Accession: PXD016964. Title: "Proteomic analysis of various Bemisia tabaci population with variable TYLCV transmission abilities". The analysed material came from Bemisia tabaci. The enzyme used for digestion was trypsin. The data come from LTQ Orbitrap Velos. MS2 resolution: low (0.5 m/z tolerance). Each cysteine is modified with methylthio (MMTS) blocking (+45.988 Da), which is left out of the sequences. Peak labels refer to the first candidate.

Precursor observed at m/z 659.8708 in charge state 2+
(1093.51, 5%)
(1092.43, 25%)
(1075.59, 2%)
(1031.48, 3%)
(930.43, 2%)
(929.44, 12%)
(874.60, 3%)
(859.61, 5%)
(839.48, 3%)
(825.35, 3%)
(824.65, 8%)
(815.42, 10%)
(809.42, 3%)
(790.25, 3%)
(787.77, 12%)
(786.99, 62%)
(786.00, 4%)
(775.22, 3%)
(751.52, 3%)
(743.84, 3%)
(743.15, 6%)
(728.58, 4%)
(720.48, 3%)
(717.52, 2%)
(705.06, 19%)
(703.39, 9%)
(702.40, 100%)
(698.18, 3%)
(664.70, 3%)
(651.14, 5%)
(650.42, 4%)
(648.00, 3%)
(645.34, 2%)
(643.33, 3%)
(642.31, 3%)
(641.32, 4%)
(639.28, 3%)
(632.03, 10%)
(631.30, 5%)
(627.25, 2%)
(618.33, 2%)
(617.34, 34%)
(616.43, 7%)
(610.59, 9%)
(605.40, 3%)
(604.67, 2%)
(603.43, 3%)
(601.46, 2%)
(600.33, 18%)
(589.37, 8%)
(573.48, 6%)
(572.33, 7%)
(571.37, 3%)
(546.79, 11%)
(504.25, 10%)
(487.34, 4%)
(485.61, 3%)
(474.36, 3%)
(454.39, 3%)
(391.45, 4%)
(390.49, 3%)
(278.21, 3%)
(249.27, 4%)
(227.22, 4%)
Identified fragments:
  474.36 y3 +WLR
  605.40 y4 +M
  702.40 y5 +P
  815.42 y6 +I
  929.44 y7 +N
  1092.43 y8 +Y
  546.79 y8++
  227.22 b2 +IL
  504.25 b4 +YN
  617.34 b5 +I
  1031.48 b8 +PMW
  1075.59 y8-NH3
  487.34 b4-NH3
  600.33 b5-NH3
  589.37 a5
  601.46 b5-NH3 M+1
  618.33 b5 M+1
  703.39 y5 M+1
  930.43 y7 M+1
  1093.51 y8 M+1
Interpretation: ILYNIPMWLR
Conf.: 0.99
Alternative assignments: none close
Mods: none
Bond coverage: 7 of 9
Measured neutral mass: 1317.727 Da
Residues the ladder does not order: L9-R10